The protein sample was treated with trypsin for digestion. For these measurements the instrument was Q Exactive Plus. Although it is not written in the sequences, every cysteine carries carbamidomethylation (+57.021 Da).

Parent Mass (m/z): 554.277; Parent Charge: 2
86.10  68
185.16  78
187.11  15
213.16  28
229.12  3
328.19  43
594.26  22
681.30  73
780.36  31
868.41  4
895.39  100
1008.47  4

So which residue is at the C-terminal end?
That is arginine (R).

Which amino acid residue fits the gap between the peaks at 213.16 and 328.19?
The match is aspartate (D): gap 115.03, residue mass 115.03.

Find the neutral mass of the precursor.
In daltons, 1106.539, from (m/z − 1.00728) × 2.

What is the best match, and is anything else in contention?
- VIDVSGSMSGR (very high, 99%)

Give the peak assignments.
86.10: immonium L/I
185.16: a2
187.11: VS internal
213.16: b2
229.12: ID internal
328.19: b3
594.26: y6
681.30: y7
780.36: y8
895.39: y9
1008.47: y10